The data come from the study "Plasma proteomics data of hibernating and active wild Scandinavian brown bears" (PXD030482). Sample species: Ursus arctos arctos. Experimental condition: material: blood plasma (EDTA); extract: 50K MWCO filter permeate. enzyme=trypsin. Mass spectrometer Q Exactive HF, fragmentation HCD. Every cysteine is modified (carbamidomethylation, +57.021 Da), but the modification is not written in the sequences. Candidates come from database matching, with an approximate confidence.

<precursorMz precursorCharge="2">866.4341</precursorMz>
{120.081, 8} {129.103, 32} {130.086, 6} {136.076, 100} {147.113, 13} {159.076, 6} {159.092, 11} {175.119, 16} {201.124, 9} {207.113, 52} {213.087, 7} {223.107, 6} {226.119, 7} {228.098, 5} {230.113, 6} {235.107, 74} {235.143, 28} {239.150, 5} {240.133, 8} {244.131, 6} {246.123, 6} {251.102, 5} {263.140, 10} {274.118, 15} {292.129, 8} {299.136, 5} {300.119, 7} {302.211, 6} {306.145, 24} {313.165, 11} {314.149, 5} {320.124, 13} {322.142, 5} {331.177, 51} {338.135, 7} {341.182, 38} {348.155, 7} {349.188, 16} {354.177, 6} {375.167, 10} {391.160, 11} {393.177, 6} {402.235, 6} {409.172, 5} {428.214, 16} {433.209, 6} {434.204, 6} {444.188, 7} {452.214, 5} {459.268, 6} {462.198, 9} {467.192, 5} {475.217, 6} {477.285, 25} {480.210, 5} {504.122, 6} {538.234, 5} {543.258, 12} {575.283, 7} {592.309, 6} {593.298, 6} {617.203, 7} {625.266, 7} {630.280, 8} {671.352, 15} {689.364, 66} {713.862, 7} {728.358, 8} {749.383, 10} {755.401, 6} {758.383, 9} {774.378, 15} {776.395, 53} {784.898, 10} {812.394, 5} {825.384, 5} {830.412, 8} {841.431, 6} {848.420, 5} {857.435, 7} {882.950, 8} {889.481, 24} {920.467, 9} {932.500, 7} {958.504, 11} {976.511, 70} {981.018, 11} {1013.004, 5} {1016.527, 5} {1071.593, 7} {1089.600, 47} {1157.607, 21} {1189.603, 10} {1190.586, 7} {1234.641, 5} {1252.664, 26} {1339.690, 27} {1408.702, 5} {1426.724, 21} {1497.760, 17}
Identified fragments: 147.113 [y1 +K] | 349.188 [y2 +W(+15.99)] | 477.285 [y3 +K] | 592.309 [y4 +D] | 689.364 [y5 +P] | 776.395 [y6 +S] | 889.481 [y7 +L] | 976.511 [y8 +S] | 1089.600 [y9 +L] | 1252.664 [y10 +Y] | 1339.690 [y11 +S] | 1426.724 [y12 +S] | 713.862 [y12++] | 1497.760 [y13 +A] | 749.383 [y13++] | 784.898 [y14++ +A] | 235.107 [b2 +YA] | 306.145 [b3 +A] | 393.177 [b4 +S] | 480.210 [b5 +S] | 129.103 [y1-H2O] | 130.086 [y1-NH3] | 331.177 [y2-H2O] | 575.283 [y4-NH3] | 671.352 [y5-H2O] | 758.383 [y6-H2O] | 958.504 [y8-H2O] | 1071.593 [y9-H2O] | 1234.641 [y10-H2O] | 1408.702 [y12-H2O] | 375.167 [b4-H2O] | 462.198 [b5-H2O] | 625.266 [b6-H2O] | 825.384 [b8-H2O] | 207.113 [a2] | 452.214 [a5] | 857.435 [precursor-H2O++] | 159.076 [int AS] | 201.124 [int LS] | 213.087 [int PD] | 223.107 [int SY-CO] | 230.113 [int AAS] | 244.131 [int DK] | 251.102 [int SY] | 300.119 [int SPD] | 320.124 [int SSY-H2O] | 338.135 [int SSY] | 341.182 [int PDK] | 409.172 [int ASSY] | 428.214 [int SPDK] | 543.258 [int PDKW(+15.99)] | 136.076 [imm. Y] | 159.092 [imm. W]
Suggested sequence: YAASSYLSLSPDKW(+15.99)K
Match confidence: fairly high, 90%
Also possible: none found
Chemical formula: C80H118N18O25; Calculated mass: 1730.8516 Da; Explained intensity: 73%; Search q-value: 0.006; Precursor neutral mass: 1730.854 Da; Residues whose order the peaks leave open: none